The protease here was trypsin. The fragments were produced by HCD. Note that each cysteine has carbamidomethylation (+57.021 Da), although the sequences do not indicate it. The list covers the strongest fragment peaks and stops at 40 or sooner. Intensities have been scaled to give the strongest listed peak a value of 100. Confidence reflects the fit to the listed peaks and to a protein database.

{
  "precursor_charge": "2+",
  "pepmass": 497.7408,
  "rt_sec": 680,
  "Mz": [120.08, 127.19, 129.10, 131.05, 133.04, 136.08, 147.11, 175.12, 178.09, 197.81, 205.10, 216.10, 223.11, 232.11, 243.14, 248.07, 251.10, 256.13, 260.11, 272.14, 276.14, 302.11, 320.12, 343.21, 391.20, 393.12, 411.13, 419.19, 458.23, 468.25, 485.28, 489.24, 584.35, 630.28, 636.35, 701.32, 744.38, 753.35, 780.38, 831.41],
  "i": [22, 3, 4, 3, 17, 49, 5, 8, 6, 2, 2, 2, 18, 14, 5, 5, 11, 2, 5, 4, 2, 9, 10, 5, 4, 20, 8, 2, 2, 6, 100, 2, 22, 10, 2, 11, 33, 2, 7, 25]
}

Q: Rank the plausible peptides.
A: YSCVPVNR 99%

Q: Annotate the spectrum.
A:
133.04,C(cam) immonium
136.08,Y immonium
175.12,y1
223.11,a2
232.11,int. CV-CO
243.14,y4++
248.07,int. SC
251.10,b2
260.11,int. CV
272.14,y2-NH3
393.12,b3-H2O
411.13,b3
468.25,y4-NH3
485.28,y4
584.35,y5
744.38,y6
831.41,y7

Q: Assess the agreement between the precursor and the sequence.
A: Referenced to the computed m/z of 497.7424, the error is -3.2 ppm.

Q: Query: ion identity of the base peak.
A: m/z 485.28 represents y4, namely the last 4 residues (PVNR), charge 1+.

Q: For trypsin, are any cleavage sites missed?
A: It has none.

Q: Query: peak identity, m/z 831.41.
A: m/z 831.41 = y7; the last 7 residues (SCVPVNR), charge 1+.